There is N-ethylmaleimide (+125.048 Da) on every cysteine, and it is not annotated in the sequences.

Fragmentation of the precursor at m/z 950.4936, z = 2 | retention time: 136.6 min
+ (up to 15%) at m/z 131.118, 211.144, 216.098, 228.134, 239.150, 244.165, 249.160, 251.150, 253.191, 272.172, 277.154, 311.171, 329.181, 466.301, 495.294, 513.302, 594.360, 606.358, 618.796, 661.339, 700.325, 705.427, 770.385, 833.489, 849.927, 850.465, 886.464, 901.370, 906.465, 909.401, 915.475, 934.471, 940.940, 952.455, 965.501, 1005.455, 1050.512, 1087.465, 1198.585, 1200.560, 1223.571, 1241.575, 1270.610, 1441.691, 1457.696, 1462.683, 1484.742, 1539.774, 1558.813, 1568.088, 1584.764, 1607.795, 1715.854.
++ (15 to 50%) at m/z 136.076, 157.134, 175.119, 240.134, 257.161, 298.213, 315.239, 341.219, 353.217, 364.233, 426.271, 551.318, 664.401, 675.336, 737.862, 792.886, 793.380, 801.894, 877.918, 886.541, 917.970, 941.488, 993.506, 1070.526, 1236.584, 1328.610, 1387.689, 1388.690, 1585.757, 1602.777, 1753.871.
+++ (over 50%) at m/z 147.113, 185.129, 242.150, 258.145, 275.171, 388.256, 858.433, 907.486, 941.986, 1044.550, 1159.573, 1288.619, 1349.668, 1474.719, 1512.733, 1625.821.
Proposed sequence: ALLQSVEDHGGELYIQK (0.99)
Formula: C84H134N22O28
Theoretical neutral mass: 1898.9738 Da
Mass error: -0.6 ppm
Cleavages seen: 14 of 16
Source protein: HEAT repeat-containing protein 1 homolog (Heatr1, Q9VM75)
Location: 682-698
Taxon: Drosophila melanogaster
Matched peaks: 136.076: immonium Y; 147.113: y1; 157.134: a2; 185.129: b2; 216.098: internal QS; 242.150: internal LQ; 249.160: internal LY-CO; 257.161: y2-H2O; 258.145: y2-NH3; 275.171: y2; 277.154: internal LY; 298.213: b3; 311.171: internal LQS-H2O; 329.181: internal LQS; 388.256: y3; 426.271: b4; 495.294: b5-H2O; 513.302: b5; 551.318: y4; 594.360: b6-H2O; 618.796: b12(2+); 664.401: y5; 675.336: b13(2+); 737.862: y13(2+); 792.886: y14-H2O(2+); 793.380: y14-NH3(2+); 801.894: y14(2+); 849.927: y15-NH3(2+); 850.465: y7; 858.433: y15(2+); 906.465: y16-NH3(2+); 907.486: y8; 941.488: precursor-H2O(2+); 941.986: precursor-NH3(2+); 965.501: a9; 993.506: b9; 1044.550: y9; 1050.512: b10; 1159.573: y10; 1236.584: b12; 1270.610: y11-H2O; 1288.619: y11; 1349.668: b13; 1387.689: y12; 1388.690: y12 isotope; 1457.696: y13-NH3; 1474.719: y13; 1484.742: a14; 1512.733: b14; 1584.764: y14-H2O; 1585.757: y14-NH3; 1602.777: y14; 1607.795: b15-H2O; 1625.821: b15; 1715.854: y15; 1753.871: b16

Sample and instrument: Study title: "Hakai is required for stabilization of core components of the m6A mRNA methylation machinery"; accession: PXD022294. The sample analysed here came from Drosophila melanogaster. Recorded for this sample: strain: S2R+; material: cells; genotype: control knockdown (lacZ dsRNA). Protein digestion was performed with trypsin. MS/MS on Q Exactive Plus, fragmentation by HCD.